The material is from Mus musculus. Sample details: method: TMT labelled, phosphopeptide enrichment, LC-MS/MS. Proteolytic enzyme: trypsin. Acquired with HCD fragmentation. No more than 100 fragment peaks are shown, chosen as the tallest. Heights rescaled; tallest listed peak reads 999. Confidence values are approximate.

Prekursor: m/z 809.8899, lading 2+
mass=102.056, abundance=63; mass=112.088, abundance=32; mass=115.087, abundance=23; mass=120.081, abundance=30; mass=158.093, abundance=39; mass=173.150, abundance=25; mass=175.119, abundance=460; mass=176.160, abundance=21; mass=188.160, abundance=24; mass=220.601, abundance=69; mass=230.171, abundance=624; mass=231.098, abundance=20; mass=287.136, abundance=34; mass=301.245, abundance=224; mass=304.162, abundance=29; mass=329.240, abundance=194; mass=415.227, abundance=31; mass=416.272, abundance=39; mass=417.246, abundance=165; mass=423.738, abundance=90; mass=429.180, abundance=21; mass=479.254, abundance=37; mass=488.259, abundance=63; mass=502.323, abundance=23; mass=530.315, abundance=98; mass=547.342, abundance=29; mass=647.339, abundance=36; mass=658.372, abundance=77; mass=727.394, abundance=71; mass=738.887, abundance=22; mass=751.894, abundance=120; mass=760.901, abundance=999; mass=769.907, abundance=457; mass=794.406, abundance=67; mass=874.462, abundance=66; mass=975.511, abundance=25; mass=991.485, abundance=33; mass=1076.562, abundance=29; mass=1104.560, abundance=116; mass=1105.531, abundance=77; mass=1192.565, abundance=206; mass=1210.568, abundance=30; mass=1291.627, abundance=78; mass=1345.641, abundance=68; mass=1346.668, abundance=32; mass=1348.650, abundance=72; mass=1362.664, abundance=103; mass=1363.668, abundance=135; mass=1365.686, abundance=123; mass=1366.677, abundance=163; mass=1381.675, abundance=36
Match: [+229.1629]-VSNQS[+79.9663]FTEIER (prob. 99%)
Error: +3.1 ppm
Source protein: ADP-ribosylation factor GTPase-activating protein 2 (Arfgap2, Q99K28)
Organism: Mus musculus
Neutral mass: 1617.765 Da
Residues the ladder does not order: T7-E8
Peak identities: 102.056 -> imm E, 112.088 -> imm R-NH3, 120.081 -> imm F, 158.093 -> y1-NH3, 175.119 -> y1, 230.171 -> tag ion, 231.098 -> int. TE, 287.136 -> y2-NH3, 301.245 -> a1, 304.162 -> y2, 329.240 -> b1, 416.272 -> b2, 417.246 -> y3, 502.323 -> a3, 530.315 -> b3, 647.339 -> y5, 658.372 -> b4, 727.394 -> b5-H3PO4, 760.901 -> parent-H3PO4^2+, 794.406 -> y6, 874.462 -> b6-H3PO4, 975.511 -> b7-H3PO4, 991.485 -> y8-H3PO4, 1104.560 -> b8-H3PO4, 1105.531 -> y9-H3PO4, 1192.565 -> y10-H3PO4